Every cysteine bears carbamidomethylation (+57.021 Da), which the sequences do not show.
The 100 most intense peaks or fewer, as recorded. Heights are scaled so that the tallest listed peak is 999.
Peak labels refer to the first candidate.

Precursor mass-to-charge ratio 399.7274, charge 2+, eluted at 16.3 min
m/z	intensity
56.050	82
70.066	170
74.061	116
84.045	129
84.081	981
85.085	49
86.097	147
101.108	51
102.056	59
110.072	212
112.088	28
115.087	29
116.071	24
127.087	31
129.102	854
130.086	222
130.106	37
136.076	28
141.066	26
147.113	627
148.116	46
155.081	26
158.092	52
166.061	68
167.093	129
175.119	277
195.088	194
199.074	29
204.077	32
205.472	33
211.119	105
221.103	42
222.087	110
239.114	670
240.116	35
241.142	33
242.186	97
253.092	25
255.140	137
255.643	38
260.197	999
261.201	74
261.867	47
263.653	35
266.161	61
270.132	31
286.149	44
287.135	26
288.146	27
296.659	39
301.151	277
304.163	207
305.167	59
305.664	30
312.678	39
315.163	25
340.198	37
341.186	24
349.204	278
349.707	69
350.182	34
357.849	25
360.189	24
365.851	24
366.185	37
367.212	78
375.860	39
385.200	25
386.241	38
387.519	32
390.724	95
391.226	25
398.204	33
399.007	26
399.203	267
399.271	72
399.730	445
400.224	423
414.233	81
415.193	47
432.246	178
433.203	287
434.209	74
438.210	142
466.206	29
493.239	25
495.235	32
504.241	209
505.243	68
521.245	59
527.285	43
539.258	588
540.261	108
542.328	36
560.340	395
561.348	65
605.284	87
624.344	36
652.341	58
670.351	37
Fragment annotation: y1 +K = 147.113, y2 +I = 260.197, y4 +GD = 432.246, y5 +K = 560.340, y6^2 +H = 349.204, b2 +TH = 239.114, b3 +K = 367.212, b5 +GD = 539.258, b5^2 = 270.132, b6 +I = 652.341, y1-H2O = 129.102, y1-NH3 = 130.086, y2-H2O = 242.186, y4-H2O = 414.233, y5-H2O = 542.328, y6-H2O^2 = 340.198, b2-H2O = 221.103, b3-NH3 = 350.182, b5-H2O = 521.245, a1 = 74.061, a2 = 211.119, a6 = 624.344, parent-H2O^2 = 390.724, parent^2 = 399.730, HK internal = 266.161, KGD internal = 301.151, HKGD internal = 438.210, imm. K-NH3 = 84.081, imm. L/I = 86.097, imm. K = 101.108, imm. H = 110.072, imm. K-NH3 13C = 85.085, y1-H2O 13C = 130.106, y1 13C = 148.116, b2 13C = 240.116, y2 13C = 261.201, y6^2 13C = 349.707, parent-H2O^2 13C = 391.226, b5 13C = 540.261, y5 13C = 561.348
Suggested sequence: THKGDIK (secure, 99%)
Elemental formula: C34H59N11O11 | Calculated mass: 797.4396 Da | Mass error: +0.9 ppm | Explained intensity: 66% | Cleavages seen: 5 of 6 | Protein: Cell growth-regulating nucleolar protein (LYAR, Q9NX58) | Precursor neutral mass: 797.440 Da | Order not shown by the fragments: G4-D5

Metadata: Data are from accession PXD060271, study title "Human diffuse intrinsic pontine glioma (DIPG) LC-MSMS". Species of origin: Homo sapiens. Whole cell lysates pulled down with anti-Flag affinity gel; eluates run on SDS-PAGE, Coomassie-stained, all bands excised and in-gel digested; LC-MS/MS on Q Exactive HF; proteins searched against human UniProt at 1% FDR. Peptides were generated by digestion with trypsin. These are HCD spectra acquired on Q Exactive HF.